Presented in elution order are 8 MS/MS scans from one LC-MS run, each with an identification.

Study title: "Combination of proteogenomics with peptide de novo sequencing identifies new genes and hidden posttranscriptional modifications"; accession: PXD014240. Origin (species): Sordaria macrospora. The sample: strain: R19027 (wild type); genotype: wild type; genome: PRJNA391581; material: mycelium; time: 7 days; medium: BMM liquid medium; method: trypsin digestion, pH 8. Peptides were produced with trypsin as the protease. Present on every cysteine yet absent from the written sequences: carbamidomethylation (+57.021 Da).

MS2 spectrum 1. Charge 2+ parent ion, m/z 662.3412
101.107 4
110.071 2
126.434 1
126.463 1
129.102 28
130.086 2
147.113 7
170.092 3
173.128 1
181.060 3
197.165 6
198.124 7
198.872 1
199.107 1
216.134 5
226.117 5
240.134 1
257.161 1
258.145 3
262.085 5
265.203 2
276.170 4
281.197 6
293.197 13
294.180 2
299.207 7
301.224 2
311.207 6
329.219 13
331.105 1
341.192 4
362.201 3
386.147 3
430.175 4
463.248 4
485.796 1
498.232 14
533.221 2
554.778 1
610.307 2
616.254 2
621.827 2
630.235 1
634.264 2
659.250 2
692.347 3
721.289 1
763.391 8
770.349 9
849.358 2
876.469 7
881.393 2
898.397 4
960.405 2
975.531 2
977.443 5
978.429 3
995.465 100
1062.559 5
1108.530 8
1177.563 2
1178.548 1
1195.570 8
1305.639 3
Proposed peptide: KSIPQCFTSQK
Probability correct: 99%
Explained peaks:
| m/z | ion |
|---|---|
| 101.107 | a1 |
| 129.102 | y1-H2O |
| 130.086 | y1-NH3 |
| 147.113 | y1 |
| 198.124 | b2-H2O |
| 199.107 | b2-NH3 |
| 216.134 | b2 |
| 226.117 | int(PQ) |
| 257.161 | y2-H2O |
| 258.145 | y2-NH3 |
| 301.224 | a3 |
| 311.207 | b3-H2O |
| 329.219 | b3 |
| 362.201 | y3 |
| 386.147 | int(PQC) |
| 463.248 | y4 |
| 498.232 | y8++ |
| 554.778 | y9++ |
| 634.264 | int(PQCFT) |
| 770.349 | y6 |
| 881.393 | y7-NH3 |
| 898.397 | y7 |
| 977.443 | y8-H2O |
| 978.429 | y8-NH3 |
| 995.465 | y8 |
| 1108.530 | y9 |
| 1177.563 | b10 |
| 1178.548 | y10-NH3 |
| 1195.570 | y10 |

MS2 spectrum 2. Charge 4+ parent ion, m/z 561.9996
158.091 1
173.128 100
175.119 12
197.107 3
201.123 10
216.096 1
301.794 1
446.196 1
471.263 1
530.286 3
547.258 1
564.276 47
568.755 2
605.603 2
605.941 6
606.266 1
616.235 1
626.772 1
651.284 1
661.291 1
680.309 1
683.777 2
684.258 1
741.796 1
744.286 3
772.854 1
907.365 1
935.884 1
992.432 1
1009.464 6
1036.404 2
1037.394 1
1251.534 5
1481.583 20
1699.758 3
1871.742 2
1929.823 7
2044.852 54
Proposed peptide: SIDDDRNQYESSRDPYER
Probability correct: 90%
Explained peaks:
| m/z | ion |
|---|---|
| 158.091 | y1-NH3 |
| 173.128 | a2 |
| 175.119 | y1 |
| 201.123 | b2 |
| 446.196 | int(SSRD) |
| 547.258 | y4-NH3 |
| 564.276 | y4 |
| 605.603 | y14+++ |
| 651.284 | y10++ |
| 661.291 | y5-H2O |
| 992.432 | y8-NH3 |
| 1009.464 | y8 |
| 1699.758 | y13 |
| 1929.823 | y15 |
| 2044.852 | y16 |

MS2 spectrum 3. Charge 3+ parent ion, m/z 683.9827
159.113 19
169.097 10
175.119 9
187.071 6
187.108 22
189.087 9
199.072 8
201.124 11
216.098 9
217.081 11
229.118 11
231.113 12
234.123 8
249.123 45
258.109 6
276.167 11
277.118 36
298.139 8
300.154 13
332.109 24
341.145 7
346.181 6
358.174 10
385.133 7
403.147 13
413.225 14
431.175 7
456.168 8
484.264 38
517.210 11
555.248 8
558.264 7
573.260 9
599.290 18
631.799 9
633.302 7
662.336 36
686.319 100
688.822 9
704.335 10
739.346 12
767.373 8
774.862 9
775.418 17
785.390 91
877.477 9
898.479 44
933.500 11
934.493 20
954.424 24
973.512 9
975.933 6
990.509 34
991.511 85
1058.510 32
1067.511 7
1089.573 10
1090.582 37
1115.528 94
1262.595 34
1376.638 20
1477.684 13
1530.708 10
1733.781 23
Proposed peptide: VSEDAATNFGCIVSDAHTR
Probability correct: 99%
Explained peaks:
| m/z | ion |
|---|---|
| 159.113 | a2 |
| 169.097 | b2-H2O |
| 175.119 | y1 |
| 187.071 | int(DA) |
| 187.108 | b2 |
| 189.087 | int(SE-CO) |
| 199.072 | int(SE-H2O) |
| 216.098 | int(TN) |
| 217.081 | int(SE) |
| 234.123 | y4-NH3++ |
| 258.109 | int(DAA) |
| 276.167 | y2 |
| 298.139 | b3-H2O |
| 332.109 | int(SED) |
| 358.174 | int(AATN) |
| 403.147 | int(SEDA) |
| 413.225 | y3 |
| 431.175 | b4 |
| 484.264 | y4 |
| 558.264 | y10++ |
| 599.290 | y5 |
| 631.799 | y11++ |
| 686.319 | y6 |
| 688.822 | y12++ |
| 739.346 | y13++ |
| 767.373 | y7-H2O |
| 774.862 | y14++ |
| 785.390 | y7 |
| 898.479 | y8 |
| 975.933 | y18++ |
| 1058.510 | y9 |
| 1115.528 | y10 |
| 1262.595 | y11 |
| 1376.638 | y12 |
| 1477.684 | y13 |
| 1530.708 | y14-H2O |
Another precursor seems to contribute: EFVGGTIGSEELK, 2+, precursor 683.35. Ions: b2 277.118, y6 662.336, y7 775.418, y10 990.509, y11 1089.573

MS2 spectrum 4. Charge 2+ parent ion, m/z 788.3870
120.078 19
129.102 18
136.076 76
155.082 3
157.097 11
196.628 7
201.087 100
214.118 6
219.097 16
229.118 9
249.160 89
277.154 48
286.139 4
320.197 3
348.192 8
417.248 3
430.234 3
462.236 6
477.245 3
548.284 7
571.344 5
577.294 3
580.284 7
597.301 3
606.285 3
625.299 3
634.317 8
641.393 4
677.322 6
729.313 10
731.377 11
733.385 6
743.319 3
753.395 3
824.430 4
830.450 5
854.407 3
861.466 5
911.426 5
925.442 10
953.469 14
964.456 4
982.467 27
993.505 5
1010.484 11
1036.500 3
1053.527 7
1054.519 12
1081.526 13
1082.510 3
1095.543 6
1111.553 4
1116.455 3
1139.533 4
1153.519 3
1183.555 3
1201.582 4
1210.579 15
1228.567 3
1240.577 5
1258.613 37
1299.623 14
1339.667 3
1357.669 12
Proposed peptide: YLAGGYKAETFGVEA
Probability correct: 99%
Explained peaks:
| m/z | ion |
|---|---|
| 120.078 | imm(F) |
| 129.102 | int(GV-CO) |
| 136.076 | imm(Y) |
| 157.097 | int(GV) |
| 201.087 | y2-H2O |
| 219.097 | y2 |
| 229.118 | int(VE) |
| 249.160 | a2 |
| 277.154 | b2 |
| 286.139 | int(GVE) |
| 320.197 | a3 |
| 348.192 | b3 |
| 462.236 | b5 |
| 477.245 | b9++ |
| 597.301 | a6 |
| 606.285 | y12-NH3++ |
| 625.299 | b6 |
| 753.395 | b7 |
| 824.430 | b8 |
| 953.469 | b9 |
| 1036.500 | b10-H2O |
| 1054.519 | b10 |
| 1201.582 | b11 |
| 1210.579 | y12-H2O |
| 1258.613 | b12 |
| 1299.623 | y13 |
| 1339.667 | b13-H2O |
| 1357.669 | b13 |
Another precursor seems to contribute: EEYCYVCPDIVK, 2+, precursor 787.85. Ions: y5 571.344, y6 731.377, y7 830.450, y8 993.505

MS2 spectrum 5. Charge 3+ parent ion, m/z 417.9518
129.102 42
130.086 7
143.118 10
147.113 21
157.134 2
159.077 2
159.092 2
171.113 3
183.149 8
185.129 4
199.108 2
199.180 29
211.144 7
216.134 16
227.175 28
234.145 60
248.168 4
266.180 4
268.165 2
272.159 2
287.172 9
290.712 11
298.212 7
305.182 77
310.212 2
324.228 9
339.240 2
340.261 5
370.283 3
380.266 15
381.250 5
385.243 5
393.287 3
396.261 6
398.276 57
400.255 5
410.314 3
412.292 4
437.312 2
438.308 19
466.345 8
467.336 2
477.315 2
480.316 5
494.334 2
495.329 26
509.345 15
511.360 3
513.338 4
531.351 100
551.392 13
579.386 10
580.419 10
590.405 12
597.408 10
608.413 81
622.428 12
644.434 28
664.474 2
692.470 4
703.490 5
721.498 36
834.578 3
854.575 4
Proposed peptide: GIKVPLILLASK
Probability correct: 99%
Explained peaks:
| m/z | ion |
|---|---|
| 129.102 | y1-H2O |
| 130.086 | y1-NH3 |
| 143.118 | a2 |
| 147.113 | y1 |
| 157.134 | int(LA-CO) |
| 159.077 | int(AS) |
| 171.113 | b2 |
| 183.149 | int(PL-CO) |
| 185.129 | int(LA) |
| 199.180 | int(LI-CO) |
| 211.144 | int(PL) |
| 216.134 | y2-H2O |
| 227.175 | int(LI) |
| 234.145 | y2 |
| 248.168 | b5++ |
| 266.180 | y5++ |
| 272.159 | int(LAS) |
| 287.172 | y3-H2O |
| 298.212 | int(LLA) |
| 305.182 | y3 |
| 310.212 | int(VPL) |
| 324.228 | int(PLI) |
| 340.261 | int(LIL) |
| 370.283 | a4 |
| 380.266 | b4-H2O |
| 381.250 | b4-NH3 |
| 385.243 | int(LLAS) |
| 398.276 | b4 |
| 400.255 | y4-H2O |
| 437.312 | int(PLIL) |
| 438.308 | int(IKVP) |
| 467.336 | a5 |
| 495.329 | b5 |
| 513.338 | y5-H2O |
| 531.351 | y5 |
| 580.419 | a6 |
| 590.405 | b6-H2O |
| 608.413 | b6 |
| 644.434 | y6 |
| 703.490 | b7-H2O |
| 721.498 | b7 |
| 834.578 | b8 |
| 854.575 | y8 |

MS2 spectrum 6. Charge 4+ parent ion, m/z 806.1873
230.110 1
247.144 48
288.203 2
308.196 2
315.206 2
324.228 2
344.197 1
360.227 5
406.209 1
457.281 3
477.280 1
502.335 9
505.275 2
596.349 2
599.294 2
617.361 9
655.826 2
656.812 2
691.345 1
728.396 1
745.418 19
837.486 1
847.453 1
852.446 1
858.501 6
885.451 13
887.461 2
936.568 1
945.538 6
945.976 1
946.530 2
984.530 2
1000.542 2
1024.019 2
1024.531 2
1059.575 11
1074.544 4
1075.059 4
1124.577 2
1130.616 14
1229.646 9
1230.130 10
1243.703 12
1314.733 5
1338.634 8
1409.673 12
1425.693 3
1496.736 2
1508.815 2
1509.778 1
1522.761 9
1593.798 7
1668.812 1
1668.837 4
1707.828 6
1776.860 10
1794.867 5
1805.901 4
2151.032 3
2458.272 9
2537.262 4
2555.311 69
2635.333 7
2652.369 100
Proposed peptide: FVIPLPPPNVTGALHCGHALANSLQDTLIR
Probability correct: 99%
Explained peaks:
| m/z | ion |
|---|---|
| 247.144 | b2 |
| 288.203 | y2 |
| 308.196 | int(PLP) |
| 324.228 | int(IPL) |
| 360.227 | b3 |
| 406.209 | int(PPPN) |
| 457.281 | b4 |
| 502.335 | y4 |
| 505.275 | int(PPPNV) |
| 617.361 | y5 |
| 728.396 | y6-NH3 |
| 745.418 | y6 |
| 852.446 | y24+++ |
| 858.501 | y7 |
| 945.538 | y8 |
| 945.976 | b18-NH3++ |
| 1024.019 | y19++ |
| 1059.575 | y9 |
| 1074.544 | y20++ |
| 1130.616 | y10 |
| 1229.646 | y23++ |
| 1243.703 | y11 |
| 1314.733 | y12 |
| 1508.815 | y14 |
| 1668.837 | y15 |
| 1805.901 | y16 |
| 2458.272 | y23 |
| 2537.262 | y24-H2O |
| 2555.311 | y24 |
| 2635.333 | y25-NH3 |
| 2652.369 | y25 |
Another precursor seems to contribute: TPVGSFLGQLSSFSAVQLGAHAIK, 3+, precursor 805.77. Ions: y6 596.349, b9 887.461, y9 936.568, b10 1000.542

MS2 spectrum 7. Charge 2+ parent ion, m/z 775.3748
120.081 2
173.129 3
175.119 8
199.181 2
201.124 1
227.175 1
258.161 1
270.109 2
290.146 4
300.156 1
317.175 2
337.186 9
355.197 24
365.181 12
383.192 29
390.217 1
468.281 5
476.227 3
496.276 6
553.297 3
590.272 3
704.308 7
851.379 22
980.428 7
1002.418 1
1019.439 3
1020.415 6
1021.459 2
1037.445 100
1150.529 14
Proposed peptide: QASLIGEFNNWDR
Probability correct: 99%
Explained peaks:
| m/z | ion |
|---|---|
| 120.081 | imm(F) |
| 173.129 | int(SL-CO) |
| 175.119 | y1 |
| 199.181 | int(LI-CO) |
| 201.124 | int(SL) |
| 227.175 | int(LI) |
| 270.109 | b3-NH3 |
| 290.146 | y2 |
| 300.156 | int(IGE) |
| 383.192 | b4-NH3 |
| 476.227 | y3 |
| 496.276 | b5-NH3 |
| 553.297 | b6-NH3 |
| 590.272 | y4 |
| 704.308 | y5 |
| 851.379 | y6 |
| 980.428 | y7 |
| 1019.439 | y8-H2O |
| 1020.415 | y8-NH3 |
| 1037.445 | y8 |
| 1150.529 | y9 |

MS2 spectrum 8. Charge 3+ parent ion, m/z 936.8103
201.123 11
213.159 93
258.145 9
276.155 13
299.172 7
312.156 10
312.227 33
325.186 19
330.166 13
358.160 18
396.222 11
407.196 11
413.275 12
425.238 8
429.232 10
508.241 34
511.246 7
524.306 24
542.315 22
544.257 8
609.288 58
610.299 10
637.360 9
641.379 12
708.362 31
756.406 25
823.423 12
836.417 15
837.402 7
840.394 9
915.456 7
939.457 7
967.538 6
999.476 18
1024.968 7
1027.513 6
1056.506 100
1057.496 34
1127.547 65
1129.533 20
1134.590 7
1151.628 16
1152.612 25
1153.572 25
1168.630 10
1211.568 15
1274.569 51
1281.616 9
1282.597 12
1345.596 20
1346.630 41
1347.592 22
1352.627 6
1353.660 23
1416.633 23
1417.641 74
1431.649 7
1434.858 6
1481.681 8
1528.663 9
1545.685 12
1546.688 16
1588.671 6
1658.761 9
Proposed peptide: VIVTEVDPINALQAAM[Oxidation]AGYQVTTMEK
Probability correct: 99%
Explained peaks:
| m/z | ion |
|---|---|
| 201.123 | int(VT) |
| 213.159 | b2 |
| 258.145 | y2-H2O |
| 276.155 | y2 |
| 299.172 | int(INA) |
| 312.156 | int(VDP) |
| 312.227 | b3 |
| 325.186 | int(PIN) |
| 330.166 | int(VTE) |
| 396.222 | int(PINA) |
| 407.196 | y3 |
| 413.275 | b4 |
| 425.238 | int(VDPI) |
| 429.232 | int(VTEV) |
| 508.241 | y4 |
| 524.306 | b5-H2O |
| 542.315 | b5 |
| 609.288 | y5 |
| 637.360 | int(PINALQ) |
| 641.379 | b6 |
| 708.362 | y6 |
| 756.406 | b7 |
| 836.417 | y7 |
| 999.476 | y8 |
| 1056.506 | y9 |
| 1127.547 | y10 |
| 1134.590 | b11-NH3 |
| 1151.628 | b11 |
| 1274.569 | y11 |
| 1281.616 | y12-CH4SO |
| 1345.596 | y12 |
| 1416.633 | y13 |